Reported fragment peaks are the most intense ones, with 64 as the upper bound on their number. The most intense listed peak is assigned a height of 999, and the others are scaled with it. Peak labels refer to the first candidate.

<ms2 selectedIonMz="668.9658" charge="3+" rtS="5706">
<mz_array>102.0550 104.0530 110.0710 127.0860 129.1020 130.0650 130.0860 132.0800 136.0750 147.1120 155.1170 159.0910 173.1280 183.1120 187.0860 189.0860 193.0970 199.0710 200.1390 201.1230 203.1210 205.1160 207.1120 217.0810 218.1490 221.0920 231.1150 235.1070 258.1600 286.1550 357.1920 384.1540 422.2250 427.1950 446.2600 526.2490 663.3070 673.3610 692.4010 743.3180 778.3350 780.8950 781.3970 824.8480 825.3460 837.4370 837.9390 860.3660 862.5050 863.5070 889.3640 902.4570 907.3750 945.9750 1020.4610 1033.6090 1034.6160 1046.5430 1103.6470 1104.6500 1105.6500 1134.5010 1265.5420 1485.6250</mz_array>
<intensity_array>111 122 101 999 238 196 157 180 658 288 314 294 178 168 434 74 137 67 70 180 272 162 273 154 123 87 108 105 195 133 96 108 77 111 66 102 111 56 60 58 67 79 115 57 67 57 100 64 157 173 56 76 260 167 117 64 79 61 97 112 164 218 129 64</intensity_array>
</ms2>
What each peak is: 147.11 is y1 +K, 526.25 is y4 +SEY, 663.31 is y5 +H, 778.34 is y6 +D, 907.38 is y7 +E, 1020.46 is y8 +I, 1134.50 is y9 +N, 1265.54 is y10 +M, 1485.63 is y12 +GY, 743.32 is y12^2, 824.85 is y13^2 +Y, 860.37 is y14^2 +A, 286.16 is b2 +VW, 357.19 is b3 +A, 129.10 is y1-H2O, 130.09 is y1-NH3, 889.36 is y7-H2O, 258.16 is a2, 384.15 is YGY internal, 102.06 is imm. E, 104.05 is imm. M, 110.07 is imm. H, 136.08 is imm. Y, 159.09 is imm. W, 825.35 is y13^2 13C
Peptide candidates: {"VWAYGYMNIEDHSEYK": "99%"}
Modifications: none; Chemical formula: C92H125N21O28S; Mass error: +1.6 ppm; Share of listed intensity explained: 39%; Backbone bonds with an ion: 11 of 15; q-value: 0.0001; Observed mass: 2003.876 Da

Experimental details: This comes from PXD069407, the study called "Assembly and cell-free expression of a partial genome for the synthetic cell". The proteins were cleaved with trypsin. The spectra were recorded on Q Exactive.